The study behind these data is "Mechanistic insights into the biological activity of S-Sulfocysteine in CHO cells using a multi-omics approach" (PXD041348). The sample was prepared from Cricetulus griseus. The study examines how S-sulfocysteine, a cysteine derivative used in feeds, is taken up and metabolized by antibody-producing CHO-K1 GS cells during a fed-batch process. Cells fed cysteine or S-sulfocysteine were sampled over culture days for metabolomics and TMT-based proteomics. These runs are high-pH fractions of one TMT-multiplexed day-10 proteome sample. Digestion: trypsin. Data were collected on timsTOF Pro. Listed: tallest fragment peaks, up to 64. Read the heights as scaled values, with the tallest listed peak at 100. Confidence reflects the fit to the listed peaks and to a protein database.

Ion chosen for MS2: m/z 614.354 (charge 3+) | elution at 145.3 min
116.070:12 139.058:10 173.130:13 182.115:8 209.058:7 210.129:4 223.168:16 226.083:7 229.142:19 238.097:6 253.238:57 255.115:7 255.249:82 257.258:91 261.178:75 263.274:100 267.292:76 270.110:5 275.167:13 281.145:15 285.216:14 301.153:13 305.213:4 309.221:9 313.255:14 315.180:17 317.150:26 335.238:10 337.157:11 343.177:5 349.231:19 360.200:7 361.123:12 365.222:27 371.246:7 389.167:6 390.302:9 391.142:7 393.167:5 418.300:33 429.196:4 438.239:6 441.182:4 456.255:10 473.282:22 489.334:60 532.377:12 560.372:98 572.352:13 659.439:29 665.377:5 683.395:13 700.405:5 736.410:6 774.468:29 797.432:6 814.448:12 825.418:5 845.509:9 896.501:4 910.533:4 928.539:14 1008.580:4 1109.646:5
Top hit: (tmtpro)-LAAVDAT(-h2o)VNQVLANR, probability 90%
PTMs: a TMTpro tag on the N-terminus and dehydration on T7; Intensity explained: 31%; Backbone bonds with an ion: 12 of 14; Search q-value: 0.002; Observed mass: 1840.040 Da
Fragment assignments: b3 = 560.37, b2 = 489.33, b1 = 418.30, b4 = 659.44, b5 = 774.47, y4 = 473.28, b7 = 928.54, y5 = 572.35, y7 = 814.45, a3 = 532.38, y4-NH3 = 456.26, a1 = 390.30, b6 = 845.51, y3 = 360.20, y7-NH3 = 797.43, y3-NH3 = 343.18, DAT(-h2o) internal = 270.11, y6 = 700.41, b7-H2O = 910.53, y8-NH3 = 896.50, cleaved tag = 305.21